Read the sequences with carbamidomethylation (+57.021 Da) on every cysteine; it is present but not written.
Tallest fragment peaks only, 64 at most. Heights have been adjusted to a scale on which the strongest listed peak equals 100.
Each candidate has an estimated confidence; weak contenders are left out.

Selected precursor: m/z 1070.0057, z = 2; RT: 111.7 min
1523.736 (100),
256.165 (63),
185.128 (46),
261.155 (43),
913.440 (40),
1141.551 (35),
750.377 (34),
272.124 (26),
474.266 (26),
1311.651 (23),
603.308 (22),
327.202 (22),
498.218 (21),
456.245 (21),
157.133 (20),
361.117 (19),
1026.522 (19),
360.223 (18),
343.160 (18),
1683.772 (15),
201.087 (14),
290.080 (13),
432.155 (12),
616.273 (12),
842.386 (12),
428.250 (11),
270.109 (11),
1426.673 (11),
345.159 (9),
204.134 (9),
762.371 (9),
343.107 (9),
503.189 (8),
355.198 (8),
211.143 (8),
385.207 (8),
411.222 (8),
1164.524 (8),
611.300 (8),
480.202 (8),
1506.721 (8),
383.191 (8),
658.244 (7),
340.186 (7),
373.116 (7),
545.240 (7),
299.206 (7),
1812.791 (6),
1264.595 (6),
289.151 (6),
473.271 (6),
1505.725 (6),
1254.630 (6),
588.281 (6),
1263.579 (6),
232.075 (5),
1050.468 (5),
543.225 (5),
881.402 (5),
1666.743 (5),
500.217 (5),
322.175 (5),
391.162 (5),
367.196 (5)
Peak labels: 1523.736 = y14 | 256.165 = b3 | 185.128 = b2 | 261.155 = y3 | 913.440 = y8 | 1141.551 = y10 | 750.377 = y7 | 272.124 = internal AAE | 474.266 = y5 | 1311.651 = y12 | 603.308 = y6 | 327.202 = b4 | 498.218 = internal PDGID | 456.245 = b5 | 157.133 = a2 | 361.117 = internal AEC | 1026.522 = y9 | 360.223 = y4 | 343.160 = internal ENV | 1683.772 = y15 | 201.087 = internal AE | 290.080 = internal EC | 432.155 = internal AAEC | 616.273 = b6 | 842.386 = y15++ | 428.250 = a5 | 270.109 = internal PDG | 1426.673 = y13 | 204.134 = y2 | 762.371 = y14++ | 343.107 = internal AEC-H2O | 385.207 = internal LAAE | 611.300 = internal PDGIDI | 1506.721 = y14-NH3 | 383.191 = internal PDGI | 373.116 = internal CPD | 299.206 = a4 | 1812.791 = y16 | 1505.725 = y14-H2O | 1254.630 = y11 | 588.281 = a6 | 1666.743 = y15-NH3 | 391.162 = internal FEN
Call: ALAAECPDGIDIYFENVGGK - firm, 99%
Modifications: only the fixed ones
Monoisotopic mass: 2137.9990 Da
Mass error: -1.0 ppm
Protein: NADP-dependent oxidoreductase, L4bD family (SPO3013, Q5LP39)
Organism: Ruegeria pomeroyi
Precursor neutral mass: 2137.997 Da
Stretches of unproven order: A1-L2, G19-K20

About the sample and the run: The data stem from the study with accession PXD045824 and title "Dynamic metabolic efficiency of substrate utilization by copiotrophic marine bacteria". Organisms in this study: Alteromonas macleodii and Ruegeria pomeroyi DSS-3. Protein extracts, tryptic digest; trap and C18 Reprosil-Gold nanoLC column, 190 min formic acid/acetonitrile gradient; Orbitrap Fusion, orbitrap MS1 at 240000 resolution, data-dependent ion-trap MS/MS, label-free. Experimental condition: strain: DSS-3; material: cells; medium: acetate. The proteins were cleaved with trypsin. The data come from Orbitrap Fusion.